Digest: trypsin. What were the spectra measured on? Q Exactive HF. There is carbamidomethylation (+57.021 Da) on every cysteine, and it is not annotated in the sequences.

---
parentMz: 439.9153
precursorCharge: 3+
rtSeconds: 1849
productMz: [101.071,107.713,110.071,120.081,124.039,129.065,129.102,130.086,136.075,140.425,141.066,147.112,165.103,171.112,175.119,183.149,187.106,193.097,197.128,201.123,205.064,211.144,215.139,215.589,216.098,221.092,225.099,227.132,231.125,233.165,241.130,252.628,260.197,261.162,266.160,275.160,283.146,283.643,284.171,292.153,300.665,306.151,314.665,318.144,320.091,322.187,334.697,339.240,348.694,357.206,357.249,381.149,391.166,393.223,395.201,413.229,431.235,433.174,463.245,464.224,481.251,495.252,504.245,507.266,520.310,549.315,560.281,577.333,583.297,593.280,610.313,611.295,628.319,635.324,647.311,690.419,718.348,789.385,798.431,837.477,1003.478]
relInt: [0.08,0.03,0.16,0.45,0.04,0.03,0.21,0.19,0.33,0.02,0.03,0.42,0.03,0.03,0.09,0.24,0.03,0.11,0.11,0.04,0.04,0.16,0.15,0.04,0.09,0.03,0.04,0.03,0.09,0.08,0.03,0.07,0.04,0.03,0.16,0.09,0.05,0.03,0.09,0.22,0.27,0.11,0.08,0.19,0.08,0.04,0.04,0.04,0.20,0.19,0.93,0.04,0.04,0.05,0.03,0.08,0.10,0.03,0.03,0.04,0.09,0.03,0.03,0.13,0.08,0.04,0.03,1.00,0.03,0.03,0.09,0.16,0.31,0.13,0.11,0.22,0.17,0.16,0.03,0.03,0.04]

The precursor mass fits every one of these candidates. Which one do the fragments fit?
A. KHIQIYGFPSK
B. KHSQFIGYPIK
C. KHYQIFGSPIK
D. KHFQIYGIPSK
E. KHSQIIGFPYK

The answer is B. b and y ions matched to peaks: 2 for A, 13 for B, 5 for C, 3 for D and 5 for E.

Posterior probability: 99%
Annotation: 147.112 is y1; 260.197 is y2; 357.249 is y3; 520.310 is y4; 577.333 is y5; 690.419 is y6; 837.477 is y7; 266.160 is b2; 481.251 is b4; 241.130 is b4++; 628.319 is b5; 314.665 is b5++; 798.431 is b7; 129.102 is y1-H2O; 130.086 is y1-NH3; 339.240 is y3-H2O; 463.245 is b4-H2O; 464.224 is b4-NH3; 610.313 is b5-H2O; 611.295 is b5-NH3; 306.151 is b5-NH3++; 183.149 is int. PI-CO; 193.097 is int. GY-CO; 211.144 is int. PI; 216.098 is int. SQ; 221.092 is int. GY; 225.099 is int. HS; 233.165 is int. FI-CO; 261.162 is int. FI; 318.144 is int. GYP; 101.071 is imm(Q); 110.071 is imm(H); 120.081 is imm(F); 136.075 is imm(Y)
Likely co-fragmented peptide: IGM(ox)DVAASEFHK [z=3] - 171.112 is b2; 284.171 is y2; 433.174 is b4; 560.281 is y4; 647.311 is y5; 718.348 is y6; 789.385 is y7; 1003.478 is y9